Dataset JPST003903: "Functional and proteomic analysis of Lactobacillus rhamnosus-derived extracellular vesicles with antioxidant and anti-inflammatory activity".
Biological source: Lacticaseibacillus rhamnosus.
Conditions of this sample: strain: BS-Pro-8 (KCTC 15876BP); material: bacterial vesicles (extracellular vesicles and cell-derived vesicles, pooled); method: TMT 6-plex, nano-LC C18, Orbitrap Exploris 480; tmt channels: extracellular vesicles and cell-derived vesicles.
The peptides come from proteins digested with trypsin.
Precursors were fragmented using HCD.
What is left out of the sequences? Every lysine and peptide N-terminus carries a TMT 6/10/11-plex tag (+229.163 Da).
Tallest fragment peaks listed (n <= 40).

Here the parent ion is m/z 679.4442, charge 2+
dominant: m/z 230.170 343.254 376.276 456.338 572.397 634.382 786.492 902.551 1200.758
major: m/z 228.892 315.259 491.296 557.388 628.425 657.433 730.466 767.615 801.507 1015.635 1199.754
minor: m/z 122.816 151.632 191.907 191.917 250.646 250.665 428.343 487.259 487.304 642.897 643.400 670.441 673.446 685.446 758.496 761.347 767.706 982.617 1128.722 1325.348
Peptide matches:
1. LITAGTPVK - 0.99
Elemental formula: C57[13C]8H114N12[15N]2O16 | Monoisotopic mass: 1356.8746 Da | Matched intensity: 65% | Bond coverage: 7 of 8
Annotation:
intact tag	230.17
a(1)+	315.26
b(1)+	343.25
y(1)+	376.28
a(2)+	428.34
b(2)+	456.34
b(3)+	557.39
y(3)+	572.40
b(4)+	628.43
p-H2O++	670.44
y(4)+	673.45
b(5)+	685.45
y(5)+	730.47
a(6)+	758.50
b(6)+	786.49
y(6)+	801.51
y(7)+	902.55
b(8)+	982.62
y(8)+	1015.64